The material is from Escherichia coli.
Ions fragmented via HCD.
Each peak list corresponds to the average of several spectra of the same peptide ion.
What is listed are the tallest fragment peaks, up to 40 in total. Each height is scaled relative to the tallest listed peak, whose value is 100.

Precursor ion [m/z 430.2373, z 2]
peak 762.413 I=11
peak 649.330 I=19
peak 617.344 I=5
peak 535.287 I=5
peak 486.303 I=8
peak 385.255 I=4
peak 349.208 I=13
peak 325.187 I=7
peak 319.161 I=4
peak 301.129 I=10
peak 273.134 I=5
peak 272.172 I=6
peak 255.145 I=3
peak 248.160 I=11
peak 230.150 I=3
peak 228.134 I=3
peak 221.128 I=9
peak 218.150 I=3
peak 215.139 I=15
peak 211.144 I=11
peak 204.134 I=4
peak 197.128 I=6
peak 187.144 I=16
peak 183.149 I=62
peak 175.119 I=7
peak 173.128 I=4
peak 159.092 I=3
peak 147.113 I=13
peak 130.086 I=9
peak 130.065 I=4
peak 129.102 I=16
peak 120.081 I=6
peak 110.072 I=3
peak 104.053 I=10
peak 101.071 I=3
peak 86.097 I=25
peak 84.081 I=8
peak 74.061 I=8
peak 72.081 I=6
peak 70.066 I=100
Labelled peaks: y1 at 147.113; y2 at 248.160; y3 at 349.208; y4 at 535.287; y5 at 649.330; y6 at 762.413; b2 at 211.144; b3 at 325.187; y1-H2O at 129.102; y1-NH3 at 130.086; y2-H2O at 230.150; a2 at 183.149; int IN at 228.134; int NW-CO at 273.134; int NW at 301.129; imm P at 70.066; imm T at 74.061; imm K-NH3 at 84.081; imm L/I at 86.097; imm W at 159.092
Candidate: PINWTTK
How sure: 0.99
Modified residues: none | Theoretical neutral mass: 858.4600 Da | Explained intensity: 73% | Cleavages seen: 6 of 6 | Protein: Probable L,D-transpeptidase YbiS (ybiS, P0AAX8) | Organism: Escherichia coli | Order taken from the database: none